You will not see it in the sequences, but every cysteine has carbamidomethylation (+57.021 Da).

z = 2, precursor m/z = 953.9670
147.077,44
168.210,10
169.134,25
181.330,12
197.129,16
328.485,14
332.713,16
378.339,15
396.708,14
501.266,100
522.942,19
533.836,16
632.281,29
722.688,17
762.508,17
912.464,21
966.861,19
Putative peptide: NNQFQALLQYADPVSAQ [60%]
Precursor neutral mass: 1905.919 Da
Fragment assignments: 147.077 = y(1), 169.134 = internal PV-CO, 197.129 = internal PV, 501.266 = y(5), 632.281 = b(5), 912.464 = b(8)-NH3

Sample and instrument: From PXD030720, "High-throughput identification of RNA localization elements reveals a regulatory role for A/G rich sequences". This one is from Mus musculus. Peptides were produced with trypsin as the protease. Acquisition instrument: Q Exactive HF. Charge deconvolution was applied to those fragments whose charge was readable.